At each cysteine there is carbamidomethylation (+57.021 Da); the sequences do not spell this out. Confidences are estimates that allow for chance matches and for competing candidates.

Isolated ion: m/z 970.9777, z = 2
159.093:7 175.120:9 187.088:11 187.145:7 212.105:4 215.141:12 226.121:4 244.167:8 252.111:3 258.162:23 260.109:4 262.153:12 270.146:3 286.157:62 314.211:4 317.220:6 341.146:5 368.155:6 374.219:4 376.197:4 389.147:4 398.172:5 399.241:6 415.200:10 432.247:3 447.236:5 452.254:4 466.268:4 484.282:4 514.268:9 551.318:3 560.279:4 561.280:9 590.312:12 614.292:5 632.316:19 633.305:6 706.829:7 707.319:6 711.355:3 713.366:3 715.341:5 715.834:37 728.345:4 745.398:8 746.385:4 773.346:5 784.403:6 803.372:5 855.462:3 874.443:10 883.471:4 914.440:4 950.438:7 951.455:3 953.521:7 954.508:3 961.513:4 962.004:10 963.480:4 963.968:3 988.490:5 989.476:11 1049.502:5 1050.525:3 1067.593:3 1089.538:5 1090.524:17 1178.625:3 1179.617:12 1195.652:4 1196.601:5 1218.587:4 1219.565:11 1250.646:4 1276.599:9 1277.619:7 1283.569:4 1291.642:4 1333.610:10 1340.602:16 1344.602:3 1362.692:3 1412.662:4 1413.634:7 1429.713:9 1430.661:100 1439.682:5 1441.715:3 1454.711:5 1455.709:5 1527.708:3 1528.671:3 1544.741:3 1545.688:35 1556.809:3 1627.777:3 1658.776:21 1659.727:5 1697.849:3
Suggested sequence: TLVSTVGSM(ox)VFNEGEAQR (highly likely)
Mods: oxidation on M9
Monoisotopic mass: 1939.9309 Da
Mass error: +5.1 ppm
Explained intensity: 21%
Backbone bonds with an ion: 12 of 17
Source protein: Ribosome-binding protein 1 (RRBP1, Q9P2E9)
Species: Homo sapiens
Precursor neutral mass: 1939.941 Da
Fragment assignments: 175.120 is y1+, 187.145 is a2+, 215.141 is b2+, 286.157 is y2-NH3+, 314.211 is b3+, 374.219 is y3+, 484.282 is b5-H2O+, 560.279 is y5+, 745.398 is b8+, 803.372 is y7+, 874.443 is b9-H2O+, 950.438 is y8+, 1049.502 is y9+, 1276.599 is y12-CH4SO+, 1283.569 is y11+, 1340.602 is y12+, 1439.682 is y13+, 1627.777 is y15+
Probably mixed in: VWLDPNETNEIANANSR (2+), giving 262.153 is y2+, 376.197 is y3+, 399.241 is b3+, 447.236 is y4+, 514.268 is b4+, 561.280 is y5+, 632.316 is y6+, 988.490 is y9+, 1089.538 is y10+, 1218.587 is y11+

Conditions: The sample under study is from Homo sapiens. Sample details: strain: MDA-MB-231; material: cells; genotype: stable expression of Flag-UFL1; treatment: MG132; anti-Flag pull-down of Flag-UFL1; time: 6 h MG132; extract: anti-Flag immunoprecipitate, in-gel tryptic digest. The sample was digested using trypsin. The spectra come from Q Exactive, and fragmentation was by HCD.